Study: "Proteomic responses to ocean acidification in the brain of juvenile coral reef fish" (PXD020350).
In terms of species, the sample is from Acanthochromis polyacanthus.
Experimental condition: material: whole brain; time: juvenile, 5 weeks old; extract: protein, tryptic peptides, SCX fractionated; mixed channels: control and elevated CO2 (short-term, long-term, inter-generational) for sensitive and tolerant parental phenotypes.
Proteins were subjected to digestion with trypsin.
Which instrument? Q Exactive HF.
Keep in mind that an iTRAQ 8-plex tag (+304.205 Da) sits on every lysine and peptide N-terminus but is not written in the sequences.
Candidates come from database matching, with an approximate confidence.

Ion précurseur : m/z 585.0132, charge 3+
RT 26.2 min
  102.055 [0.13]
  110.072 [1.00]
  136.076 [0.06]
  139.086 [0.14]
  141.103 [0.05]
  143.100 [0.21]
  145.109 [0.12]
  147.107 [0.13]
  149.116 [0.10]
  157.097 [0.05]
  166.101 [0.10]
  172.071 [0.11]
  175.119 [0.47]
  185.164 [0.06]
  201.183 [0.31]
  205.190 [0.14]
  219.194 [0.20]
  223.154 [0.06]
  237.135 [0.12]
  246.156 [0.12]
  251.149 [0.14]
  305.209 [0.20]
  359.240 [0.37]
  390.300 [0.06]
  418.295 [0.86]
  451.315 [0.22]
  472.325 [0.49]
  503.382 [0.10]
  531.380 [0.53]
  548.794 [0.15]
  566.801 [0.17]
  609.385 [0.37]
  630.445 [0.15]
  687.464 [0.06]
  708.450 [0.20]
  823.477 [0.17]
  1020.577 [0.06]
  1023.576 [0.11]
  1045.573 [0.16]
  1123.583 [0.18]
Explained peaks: 175.119 -> y1 | 246.156 -> y2 | 359.240 -> y3 | 472.325 -> y4 | 609.385 -> y5 | 708.450 -> y6 | 823.477 -> y7 | 1123.583 -> y10 | 418.295 -> b1 | 531.380 -> b2 | 630.445 -> b3 | 687.464 -> b4 | 1045.573 -> b7 | 390.300 -> a1 | 503.382 -> a2 | 157.097 -> int(VG) | 172.071 -> int(GN) | 223.154 -> int(HI-CO) | 237.135 -> int(VH) | 251.149 -> int(HI) | 102.055 -> Imm-E | 110.072 -> Imm-H
Possible sequences:
1. LLVGNEDVHIIAR (confidence 99%)
Elemental formula: C71[13C]7H133N22[15N]O22
Precursor mass error: -1.3 ppm
Bond coverage: 11 of 12
Protein: E3 ubiquitin-protein ligase HUWE1 (A0A3Q1G563)
Taxon: Acanthochromis polyacanthus
Order not shown by the fragments: N5-E6